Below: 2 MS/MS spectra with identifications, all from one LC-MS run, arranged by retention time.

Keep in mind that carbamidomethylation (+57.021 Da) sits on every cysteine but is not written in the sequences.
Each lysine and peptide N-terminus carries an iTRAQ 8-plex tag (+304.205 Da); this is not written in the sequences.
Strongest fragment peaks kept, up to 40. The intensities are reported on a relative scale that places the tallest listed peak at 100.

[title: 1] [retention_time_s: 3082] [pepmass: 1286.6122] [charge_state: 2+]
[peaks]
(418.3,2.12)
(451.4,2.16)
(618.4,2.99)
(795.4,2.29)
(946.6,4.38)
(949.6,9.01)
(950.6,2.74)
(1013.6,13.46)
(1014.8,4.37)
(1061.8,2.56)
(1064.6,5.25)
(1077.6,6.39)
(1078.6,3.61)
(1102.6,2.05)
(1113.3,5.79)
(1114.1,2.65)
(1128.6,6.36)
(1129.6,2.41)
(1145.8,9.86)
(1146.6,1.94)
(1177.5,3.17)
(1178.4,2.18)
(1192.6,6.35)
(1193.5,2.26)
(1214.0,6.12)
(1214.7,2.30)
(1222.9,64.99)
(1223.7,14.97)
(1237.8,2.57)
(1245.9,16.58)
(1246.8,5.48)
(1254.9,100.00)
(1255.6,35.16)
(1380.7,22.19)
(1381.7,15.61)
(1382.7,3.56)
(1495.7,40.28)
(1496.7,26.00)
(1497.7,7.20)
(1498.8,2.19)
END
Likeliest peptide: LAEQAERYDDM[Oxidation]ATCM[Oxidation]K
P(correct): 0.90
Ion assignments: {"y1": 451.4, "y6": 1077.6, "y7": 1192.6, "b1": 418.3, "b3": 618.4, "b6": 946.6, "b7": 1102.6, "b9": 1380.7, "b10": 1495.7, "y6 iso1": 1078.6, "y7 iso1": 1193.5, "b9 iso1": 1381.7, "b10 iso1": 1496.7}

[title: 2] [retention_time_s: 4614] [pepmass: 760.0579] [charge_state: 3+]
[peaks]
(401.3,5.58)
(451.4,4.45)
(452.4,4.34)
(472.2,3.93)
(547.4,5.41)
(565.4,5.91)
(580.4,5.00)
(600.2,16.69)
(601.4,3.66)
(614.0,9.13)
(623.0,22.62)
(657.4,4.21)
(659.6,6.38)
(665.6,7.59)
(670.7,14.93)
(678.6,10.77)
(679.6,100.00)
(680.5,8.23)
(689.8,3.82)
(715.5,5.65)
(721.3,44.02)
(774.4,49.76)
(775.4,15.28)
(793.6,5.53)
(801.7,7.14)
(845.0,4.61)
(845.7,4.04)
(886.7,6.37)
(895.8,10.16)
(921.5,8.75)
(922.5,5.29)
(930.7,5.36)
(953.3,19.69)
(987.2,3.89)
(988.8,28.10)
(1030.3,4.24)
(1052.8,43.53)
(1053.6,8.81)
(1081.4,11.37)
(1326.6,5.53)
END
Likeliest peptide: FLLDHQGELFPSTDAQGV
P(correct): 0.99
Ion assignments: {"y8": 774.4, "y9": 921.5, "b2": 565.4, "b3": 678.6, "b4": 793.6, "b5": 930.7, "b8^2+": 623.0, "b9^2+": 679.6, "b12^2+": 845.0, "b13^2+": 895.8, "b14^2+": 953.3, "b15^2+": 988.8, "b16^2+": 1052.8, "b17^2+": 1081.4, "y5-17": 472.2, "b2-18": 547.4, "b8-18^2+": 614.0, "b9-18^2+": 670.7, "b13-18^2+": 886.7, "y8 iso1": 775.4, "y9 iso1": 922.5}

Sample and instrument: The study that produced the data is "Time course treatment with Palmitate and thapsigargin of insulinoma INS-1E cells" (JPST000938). Species of origin: Rattus rattus. Sample conditions: material: INS-1E insulinoma cells; strain: INS-1E. The digest was prepared with trypsin. Mass spectrometer: LTQ Orbitrap Velos. Fragmentation method: CID. Expect fragment mass errors of up to 0.5 m/z.